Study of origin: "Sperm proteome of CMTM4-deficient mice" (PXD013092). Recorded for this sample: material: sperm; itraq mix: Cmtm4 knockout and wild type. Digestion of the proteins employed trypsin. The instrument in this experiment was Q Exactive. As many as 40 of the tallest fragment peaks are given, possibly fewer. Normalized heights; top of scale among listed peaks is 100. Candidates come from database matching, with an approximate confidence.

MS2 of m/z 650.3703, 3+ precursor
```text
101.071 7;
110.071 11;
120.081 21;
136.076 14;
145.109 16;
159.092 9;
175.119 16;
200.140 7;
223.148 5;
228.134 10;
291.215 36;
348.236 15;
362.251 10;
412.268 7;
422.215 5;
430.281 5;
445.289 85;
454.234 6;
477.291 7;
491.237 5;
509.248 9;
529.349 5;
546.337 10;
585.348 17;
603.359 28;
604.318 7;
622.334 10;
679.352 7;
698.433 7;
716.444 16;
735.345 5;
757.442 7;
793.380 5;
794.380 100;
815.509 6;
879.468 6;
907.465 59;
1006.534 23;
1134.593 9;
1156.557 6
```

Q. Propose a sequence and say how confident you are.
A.
* [iTRAQ4plex]-YNSLGDLVQVLGTPGK[iTRAQ4plex]: 99%

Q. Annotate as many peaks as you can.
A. 794.380 [b6]; 445.289 [y3]; 907.465 [b7]; 291.215 [y1]; 603.359 [y5]; 1006.534 [b8]; 585.348 [y5-H2O]; 145.109 [whole tag]; 716.444 [y6]; 348.236 [y2]; 136.076 [imm(Y)]; 228.134 [internal VQ]; 622.334 [b4]; 546.337 [y4]; 1134.593 [b9]; 509.248 [b3]; 604.318 [b4-H2O]; 698.433 [y6-H2O]; 101.071 [imm(Q)]; 200.140 [internal VQ-CO]; 679.352 [b5]; 879.468 [a7]; 815.509 [y7]; 491.237 [b3-H2O]; 223.148 [y3++]; 422.215 [b2]

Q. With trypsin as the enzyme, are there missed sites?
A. None present.

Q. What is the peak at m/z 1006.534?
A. The ion b8 gives the peak at m/z 1006.534; it corresponds to the first 8 residues (YNSLGDLV), charge 1+.

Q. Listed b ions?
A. b2, b3, b4, b5, b6, b7, b8 and b9.